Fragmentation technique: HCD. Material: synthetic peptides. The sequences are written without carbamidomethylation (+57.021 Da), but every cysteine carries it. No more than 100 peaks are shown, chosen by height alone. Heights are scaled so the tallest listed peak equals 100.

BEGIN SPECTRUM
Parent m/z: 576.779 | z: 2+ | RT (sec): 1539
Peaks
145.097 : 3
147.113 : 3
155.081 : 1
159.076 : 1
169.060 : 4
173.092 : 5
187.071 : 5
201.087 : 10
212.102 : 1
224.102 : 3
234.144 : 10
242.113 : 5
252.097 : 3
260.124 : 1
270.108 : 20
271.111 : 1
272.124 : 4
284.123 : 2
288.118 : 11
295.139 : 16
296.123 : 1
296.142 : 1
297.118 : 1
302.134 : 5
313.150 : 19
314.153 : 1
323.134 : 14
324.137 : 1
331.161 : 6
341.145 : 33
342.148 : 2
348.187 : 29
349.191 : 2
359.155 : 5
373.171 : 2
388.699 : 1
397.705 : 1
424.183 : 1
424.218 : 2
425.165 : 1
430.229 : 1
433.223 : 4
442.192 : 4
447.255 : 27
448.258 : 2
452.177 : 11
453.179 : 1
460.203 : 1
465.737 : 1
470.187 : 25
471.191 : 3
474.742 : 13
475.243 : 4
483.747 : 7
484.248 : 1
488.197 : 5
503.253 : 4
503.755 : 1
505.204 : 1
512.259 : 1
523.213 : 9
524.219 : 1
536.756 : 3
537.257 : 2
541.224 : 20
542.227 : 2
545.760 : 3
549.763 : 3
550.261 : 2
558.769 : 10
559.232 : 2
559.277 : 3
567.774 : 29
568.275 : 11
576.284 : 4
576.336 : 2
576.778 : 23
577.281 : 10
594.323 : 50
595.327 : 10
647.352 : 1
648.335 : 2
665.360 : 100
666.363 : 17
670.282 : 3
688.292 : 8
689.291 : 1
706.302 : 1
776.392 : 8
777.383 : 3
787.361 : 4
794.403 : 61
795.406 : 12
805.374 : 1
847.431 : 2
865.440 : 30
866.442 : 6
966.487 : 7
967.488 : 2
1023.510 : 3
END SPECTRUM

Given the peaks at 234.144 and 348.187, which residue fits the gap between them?
For a gap of 114.043, the match is asparagine (N), with residue mass 114.043.

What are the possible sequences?
EGTAEAFVNSK (prob. 99%)

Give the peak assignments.
y1 147.113, y2 234.144, y3 348.187, y4 447.255, y5 594.323, y6 665.360, y7 794.403, y7 2+ 397.705, y8 865.440, y8 2+ 433.223, y9 966.487, y9 2+ 483.747, y10 1023.510, y10 2+ 512.259, b2 187.071, b3 288.118, b4 359.155, b5 488.197, b6 559.232, b7 706.302, b8 805.374, y3-NH3 331.161, y4-NH3 430.229, y6-H2O 647.352, y6-NH3 648.335, y7-H2O 776.392, y7-NH3 777.383, y7-H2O 2+ 388.699, y8-H2O 847.431, y8-H2O 2+ 424.218, y9-H2O 2+ 474.742, y10-H2O 2+ 503.253, b2-H2O 169.060, b3-H2O 270.108, b4-H2O 341.145, b5-H2O 470.187, b6-H2O 541.224, b7-H2O 688.292, b8-H2O 787.361, a2 159.076, a3 260.124, a5 460.203, p-H2O 2+ 567.774, p 2+ 576.778, internal-TA-CO 145.097, internal-TA-H2O 155.081, internal-TA 173.092, internal-AE 201.087, internal-AEA 272.124, internal-TAE-H2O 284.123, internal-TAE 302.134, internal-TAEA 373.171, b3-H2O M+1 271.111, b4-H2O M+1 342.148, y3 M+1 349.191, y4 M+1 448.258, b5-H2O M+1 471.191, y9-H2O 2+ M+1 475.243, y9 2+ M+1 484.248, y10-H2O 2+ M+1 503.755, b6-H2O M+1 542.227, p-H2O 2+ M+1 568.275, p 2+ M+1 577.281, y5 M+1 595.327, y6 M+1 666.363, b7-H2O M+1 689.291, y7 M+1 795.406, y8 M+1 866.442, y9 M+1 967.488

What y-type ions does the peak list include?
y1, y2, y3, y4, y5, y6, y7, y8, y9 and y10.